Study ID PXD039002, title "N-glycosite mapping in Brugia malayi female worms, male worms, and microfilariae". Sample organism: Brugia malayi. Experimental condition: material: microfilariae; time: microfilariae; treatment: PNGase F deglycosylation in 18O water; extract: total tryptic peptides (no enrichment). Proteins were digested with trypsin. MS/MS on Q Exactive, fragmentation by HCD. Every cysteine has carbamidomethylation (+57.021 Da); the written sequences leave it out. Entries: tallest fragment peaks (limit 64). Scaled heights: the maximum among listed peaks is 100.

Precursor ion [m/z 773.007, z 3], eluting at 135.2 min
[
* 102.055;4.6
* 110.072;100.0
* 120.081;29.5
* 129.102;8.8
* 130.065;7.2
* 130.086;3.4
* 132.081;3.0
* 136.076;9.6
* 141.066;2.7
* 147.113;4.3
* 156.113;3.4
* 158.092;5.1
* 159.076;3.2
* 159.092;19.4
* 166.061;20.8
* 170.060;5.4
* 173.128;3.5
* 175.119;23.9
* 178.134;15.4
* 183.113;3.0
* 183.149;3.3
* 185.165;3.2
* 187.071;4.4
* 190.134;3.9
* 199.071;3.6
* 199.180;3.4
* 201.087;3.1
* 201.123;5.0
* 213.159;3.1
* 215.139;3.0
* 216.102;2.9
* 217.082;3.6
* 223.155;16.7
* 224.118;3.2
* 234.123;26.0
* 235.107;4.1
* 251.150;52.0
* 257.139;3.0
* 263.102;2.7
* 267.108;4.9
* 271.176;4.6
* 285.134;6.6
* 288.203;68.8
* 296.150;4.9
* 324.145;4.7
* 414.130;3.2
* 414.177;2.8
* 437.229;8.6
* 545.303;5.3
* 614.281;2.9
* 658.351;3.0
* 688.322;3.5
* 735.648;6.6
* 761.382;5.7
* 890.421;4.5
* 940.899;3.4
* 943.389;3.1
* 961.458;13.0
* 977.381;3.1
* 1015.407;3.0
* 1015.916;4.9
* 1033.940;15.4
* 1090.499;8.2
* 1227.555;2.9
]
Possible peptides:
- LHWEDFDFHEAESEAADIR, 0.99
Mods: none
Molecular formula: C103H141N27O35
Calculated monoisotopic mass: 2316.0083 Da
Share of listed intensity explained: 73%
Backbone bonds with an ion: 11 of 18
Organism: Brugia malayi
Observed mass: 2315.999 Da
Order not shown by the fragments: L1-H2, E4-D7, S13-E14, A15-D17
Interpreted peaks:
102.055: E immonium
110.072: H immonium
120.081: F immonium
158.092: y1-NH3
159.076: internal-AD-CO
159.092: W immonium
175.119: y1
187.071: internal-AD
199.071: internal-ES-H2O
201.087: internal-EA
217.082: internal-ES
223.155: a2
235.107: internal-DF-CO
251.150: b2
257.139: internal-FH-CO
263.102: internal-DF
267.108: internal-HE
271.176: y2-NH3
285.134: internal-FH
288.203: y2
296.150: internal-HW-CO
324.145: internal-HW
414.177: internal-FHE
437.229: b3
545.303: y5
614.281: y11 2+
761.382: y7
890.421: y8
940.899: y16 2+
943.389: b7
961.458: y9
1015.407: b17 2+
1015.916: b17 2+ iso1
1033.940: y17 2+
1090.499: y10
1227.555: y11